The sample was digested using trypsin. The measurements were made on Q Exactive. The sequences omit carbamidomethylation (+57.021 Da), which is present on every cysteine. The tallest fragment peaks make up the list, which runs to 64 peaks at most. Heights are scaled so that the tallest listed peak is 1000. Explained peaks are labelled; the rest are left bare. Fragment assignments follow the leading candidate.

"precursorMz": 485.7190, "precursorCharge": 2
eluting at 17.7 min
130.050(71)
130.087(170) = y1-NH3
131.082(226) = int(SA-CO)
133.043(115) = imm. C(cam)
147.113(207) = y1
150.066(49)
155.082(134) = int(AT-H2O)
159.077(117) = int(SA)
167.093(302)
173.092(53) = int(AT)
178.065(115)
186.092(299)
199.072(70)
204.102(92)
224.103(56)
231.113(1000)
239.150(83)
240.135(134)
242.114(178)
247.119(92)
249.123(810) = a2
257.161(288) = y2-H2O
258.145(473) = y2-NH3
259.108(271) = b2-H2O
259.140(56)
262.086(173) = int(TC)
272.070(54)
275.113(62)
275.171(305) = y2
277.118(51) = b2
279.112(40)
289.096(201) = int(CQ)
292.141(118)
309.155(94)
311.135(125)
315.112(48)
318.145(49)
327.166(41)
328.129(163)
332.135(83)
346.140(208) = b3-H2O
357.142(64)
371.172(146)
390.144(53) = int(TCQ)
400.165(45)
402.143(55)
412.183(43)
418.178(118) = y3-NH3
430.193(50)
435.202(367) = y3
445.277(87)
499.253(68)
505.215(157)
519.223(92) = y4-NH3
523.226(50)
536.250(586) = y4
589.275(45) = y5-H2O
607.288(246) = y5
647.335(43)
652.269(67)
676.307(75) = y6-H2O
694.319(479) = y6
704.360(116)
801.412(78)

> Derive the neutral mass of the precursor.
969.423 Da, which is the difference m/z − 1.00728 multiplied by 2.

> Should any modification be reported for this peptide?
Nope.

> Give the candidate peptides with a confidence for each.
{"EFSATCQK": "99%"}

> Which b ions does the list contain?
b2.

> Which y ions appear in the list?
y1, y2, y3, y4, y5 and y6.